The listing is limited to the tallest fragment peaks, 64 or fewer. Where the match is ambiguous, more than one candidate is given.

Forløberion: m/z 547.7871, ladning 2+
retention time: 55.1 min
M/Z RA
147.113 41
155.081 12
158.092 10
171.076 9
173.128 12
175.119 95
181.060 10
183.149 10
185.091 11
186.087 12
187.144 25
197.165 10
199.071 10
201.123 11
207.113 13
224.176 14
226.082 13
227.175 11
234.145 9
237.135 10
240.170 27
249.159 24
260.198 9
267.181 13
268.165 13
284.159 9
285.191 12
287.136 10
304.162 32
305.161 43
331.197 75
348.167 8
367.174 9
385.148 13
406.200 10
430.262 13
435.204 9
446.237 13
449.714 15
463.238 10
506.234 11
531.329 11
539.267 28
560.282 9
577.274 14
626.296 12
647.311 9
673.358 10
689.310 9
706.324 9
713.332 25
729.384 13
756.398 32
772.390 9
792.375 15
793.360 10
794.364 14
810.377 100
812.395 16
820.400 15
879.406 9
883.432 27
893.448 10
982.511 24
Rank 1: [+43.0058]-KLPSYGMQK [very likely]
Chemical formula: C48H79N13O14S
Calculated mass: 1093.5590 Da
Error: +0.6 ppm
Backbone bonds with an ion: 5 of 8
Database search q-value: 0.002
Protein's organism: Rattus norvegicus
Precursor neutral mass: 1093.560 Da
Order not fixed by the main ion series: K1-L2, Y5-M7
Peak labels:
y7: 810.377
y1: 147.113
p-NH3++: 539.267
y6: 713.332
y7-H2O: 792.375
b7: 820.400
b2-H2O: 267.181
b2-NH3: 268.165
y5: 626.296
b2: 285.191
y7-NH3: 793.360

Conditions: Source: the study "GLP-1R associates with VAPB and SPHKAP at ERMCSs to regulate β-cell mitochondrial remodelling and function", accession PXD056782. The sample was obtained from Rattus norvegicus. The enzyme used for digestion was trypsin. Run on Q Exactive, fragmented with HCD.